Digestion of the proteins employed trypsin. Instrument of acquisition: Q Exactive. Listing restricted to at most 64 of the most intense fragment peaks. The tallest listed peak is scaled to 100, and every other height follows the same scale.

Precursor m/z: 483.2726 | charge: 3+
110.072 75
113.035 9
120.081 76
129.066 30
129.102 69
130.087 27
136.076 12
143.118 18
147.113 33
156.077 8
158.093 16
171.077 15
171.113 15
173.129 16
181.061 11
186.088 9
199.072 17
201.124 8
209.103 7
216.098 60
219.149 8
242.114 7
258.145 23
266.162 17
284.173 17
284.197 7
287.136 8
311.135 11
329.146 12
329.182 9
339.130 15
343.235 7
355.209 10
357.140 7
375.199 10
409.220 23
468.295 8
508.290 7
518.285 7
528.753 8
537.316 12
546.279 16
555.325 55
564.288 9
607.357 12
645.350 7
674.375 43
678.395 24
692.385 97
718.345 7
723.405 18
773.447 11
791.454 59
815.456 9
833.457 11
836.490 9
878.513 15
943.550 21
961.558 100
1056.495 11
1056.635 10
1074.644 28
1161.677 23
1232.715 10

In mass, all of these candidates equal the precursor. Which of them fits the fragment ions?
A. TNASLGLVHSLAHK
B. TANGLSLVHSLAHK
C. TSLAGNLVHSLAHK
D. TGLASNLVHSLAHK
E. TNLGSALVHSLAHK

Answer: A (TNASLGLVHSLAHK).

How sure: 99%
Fragment ions: 147.113 [y(1)] | 284.173 [y(2)] | 355.209 [y(3)] | 468.295 [y(4)] | 555.325 [y(5)] | 692.385 [y(6)] | 791.454 [y(7)] | 961.558 [y(9)] | 1074.644 [y(10)] | 1161.677 [y(11)] | 1232.715 [y(12)] | 216.098 [b(2)] | 287.136 [b(3)] | 129.102 [y(1)-H2O] | 130.087 [y(1)-NH3] | 266.162 [y(2)-H2O] | 537.316 [y(5)-H2O] | 674.375 [y(6)-H2O] | 773.447 [y(7)-H2O] | 943.550 [y(9)-H2O] | 1056.635 [y(10)-H2O] | 199.072 [b(2)-NH3] | 357.140 [b(4)-NH3] | 143.118 [LG-CO internal] | 158.093 [NA-CO internal] | 171.113 [LG internal] | 173.129 [SL-CO internal] | 186.088 [NA internal] | 201.124 [SL internal] | 209.103 [AH internal] | 258.145 [SLG internal] | 284.197 [LGL internal] | 329.182 [ASLG internal] | 409.220 [HSLA internal] | 110.072 [imm(H)]